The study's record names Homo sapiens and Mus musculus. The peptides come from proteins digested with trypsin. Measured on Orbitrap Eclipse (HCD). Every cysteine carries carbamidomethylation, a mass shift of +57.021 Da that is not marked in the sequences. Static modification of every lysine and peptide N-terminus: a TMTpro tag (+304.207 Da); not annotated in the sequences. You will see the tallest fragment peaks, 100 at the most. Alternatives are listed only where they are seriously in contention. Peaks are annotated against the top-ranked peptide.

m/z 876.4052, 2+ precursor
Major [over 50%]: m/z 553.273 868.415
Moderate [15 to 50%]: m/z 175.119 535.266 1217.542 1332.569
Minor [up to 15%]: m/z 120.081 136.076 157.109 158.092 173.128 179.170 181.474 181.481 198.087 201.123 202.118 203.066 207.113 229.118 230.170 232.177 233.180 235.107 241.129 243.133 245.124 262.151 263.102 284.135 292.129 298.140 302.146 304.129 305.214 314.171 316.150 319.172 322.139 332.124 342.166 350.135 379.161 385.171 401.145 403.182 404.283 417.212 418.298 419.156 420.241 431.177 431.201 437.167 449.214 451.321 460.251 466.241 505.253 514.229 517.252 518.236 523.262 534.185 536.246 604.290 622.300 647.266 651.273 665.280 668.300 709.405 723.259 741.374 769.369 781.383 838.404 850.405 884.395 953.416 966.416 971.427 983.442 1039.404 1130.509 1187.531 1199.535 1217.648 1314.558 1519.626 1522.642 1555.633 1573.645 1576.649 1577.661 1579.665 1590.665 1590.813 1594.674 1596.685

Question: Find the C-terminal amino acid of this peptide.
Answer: The residue is arginine (R).

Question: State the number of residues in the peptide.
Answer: Length: 13 residues.

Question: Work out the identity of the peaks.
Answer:
  175.119 y1
  262.151 y2
  319.172 y3
  466.241 y4
  553.273 y5
  668.300 y6
  781.383 y7
  868.415 y8
  983.442 y9
  1130.509 y10
  1217.542 y11
  1332.569 y12
  420.241 b1
  535.266 b2
  622.300 b3
  769.369 b4
  884.395 b5
  971.427 b6
  1199.535 b8
  157.109 y1-H2O
  158.092 y1-NH3
  245.124 y2-NH3
  302.146 y3-NH3
  449.214 y4-NH3
  536.246 y5-NH3
  651.273 y6-NH3
  850.405 y8-H2O
  966.416 y9-NH3
  1314.558 y12-H2O
  517.252 b2-H2O
  604.290 b3-H2O
  953.416 b6-H2O
  741.374 a4
  173.128 internal SL-CO
  201.123 internal SL
  203.066 internal DS
  207.113 internal SF-CO
  229.118 internal LD
  235.107 internal SF
  263.102 internal FD
  292.129 internal SFG
  298.140 internal DSL-H2O
  316.150 internal DSL
  332.124 internal DSF-H2O
  350.135 internal DSF
  379.161 internal SFGS
  403.182 internal SLDS
  431.177 internal DSLD
  437.167 internal SFDS
  120.081 imm F
  305.214 whole tag

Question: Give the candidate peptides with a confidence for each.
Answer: DDSFDSLDSFGSR [99%]